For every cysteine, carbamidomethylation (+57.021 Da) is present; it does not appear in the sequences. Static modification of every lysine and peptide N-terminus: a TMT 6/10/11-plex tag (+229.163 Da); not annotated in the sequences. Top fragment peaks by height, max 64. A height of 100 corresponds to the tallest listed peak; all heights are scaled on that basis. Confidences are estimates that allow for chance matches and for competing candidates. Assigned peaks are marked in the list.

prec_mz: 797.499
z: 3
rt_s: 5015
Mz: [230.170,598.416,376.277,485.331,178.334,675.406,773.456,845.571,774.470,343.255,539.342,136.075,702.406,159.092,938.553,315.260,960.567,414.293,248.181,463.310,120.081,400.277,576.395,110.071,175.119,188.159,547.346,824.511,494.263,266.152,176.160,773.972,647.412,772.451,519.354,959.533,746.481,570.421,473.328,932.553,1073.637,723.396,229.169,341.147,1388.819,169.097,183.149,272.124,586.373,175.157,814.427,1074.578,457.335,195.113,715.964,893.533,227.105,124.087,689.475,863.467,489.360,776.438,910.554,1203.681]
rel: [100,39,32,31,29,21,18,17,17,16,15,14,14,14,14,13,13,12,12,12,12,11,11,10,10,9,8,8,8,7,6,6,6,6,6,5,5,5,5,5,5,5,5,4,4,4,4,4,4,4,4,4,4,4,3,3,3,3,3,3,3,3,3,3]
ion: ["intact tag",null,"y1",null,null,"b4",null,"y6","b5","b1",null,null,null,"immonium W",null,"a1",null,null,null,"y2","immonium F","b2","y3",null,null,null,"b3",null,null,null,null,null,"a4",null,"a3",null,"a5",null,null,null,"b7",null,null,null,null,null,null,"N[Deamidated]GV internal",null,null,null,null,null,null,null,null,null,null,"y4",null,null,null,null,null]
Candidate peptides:
1) LGFQVWLKN[Deamidated]GVILSK [99%]
Modifications: deamidation on N9; Calculated monoisotopic mass: 2389.4706 Da; Matched intensity: 45%; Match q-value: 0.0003; Protein's organism: Homo sapiens; Observed mass: 2389.475 Da; Residues the ladder does not order: W6-L7, K8-N9, G10-V11

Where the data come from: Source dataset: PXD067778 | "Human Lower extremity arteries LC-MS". The biological source of the sample is Homo sapiens. Conditions of this sample: material: lower extremity artery. Peptides were generated by digestion with trypsin. Data were collected with HCD fragmentation on TripleTOF 5600.